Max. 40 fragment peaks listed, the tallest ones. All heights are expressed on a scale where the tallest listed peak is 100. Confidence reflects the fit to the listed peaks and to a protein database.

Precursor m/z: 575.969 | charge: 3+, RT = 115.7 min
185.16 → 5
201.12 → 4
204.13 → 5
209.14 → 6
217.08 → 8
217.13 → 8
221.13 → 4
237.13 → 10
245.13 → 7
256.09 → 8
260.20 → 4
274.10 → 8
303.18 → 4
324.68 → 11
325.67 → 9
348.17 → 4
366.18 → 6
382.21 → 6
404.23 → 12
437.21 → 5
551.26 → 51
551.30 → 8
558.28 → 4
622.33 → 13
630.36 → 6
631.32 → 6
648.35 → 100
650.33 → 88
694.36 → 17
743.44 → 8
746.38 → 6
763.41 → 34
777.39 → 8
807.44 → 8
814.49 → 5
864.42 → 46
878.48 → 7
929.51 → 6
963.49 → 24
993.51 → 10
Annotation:
209.14 a2
217.08 int. SE
217.13 int. PF-CO
237.13 b2
245.13 int. PF
303.18 y3
324.68 y6++
325.67 b6++
348.17 b3-H2O
366.18 b3
382.21 b7++
404.23 y4
437.21 b4
551.26 b5
551.30 y5
622.33 a6
631.32 y6-NH3
648.35 y6
650.33 b6
746.38 b7-NH3
763.41 b7
777.39 y7
864.42 y8
963.49 y9
Potential peptides:
- HVEANVLVSEPFTAGR (very high)
Mods: none; Monoisotopic mass: 1724.8846 Da; Protein match: A-factor biosynthesis hotdog domain-containing protein (CT1356, Q8KCQ7); Organism: Chlorobaculum tepidum; Measured neutral mass: 1724.885 Da; Order not shown by the fragments: H1-V2, A14-R16
Apparently also in the isolation window: GTDAIM[+15.9949]WTIK (2+), giving y2 260.20, b3 274.10, y5 694.36, y6 807.44, y7 878.48, y8 993.51

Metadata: Organism of origin: Chlorobaculum tepidum TLS. Experimental condition: material: whole cell lysate; time: 20 hours post incubation. Proteins were subjected to digestion with trypsin. Fragmentation | HCD.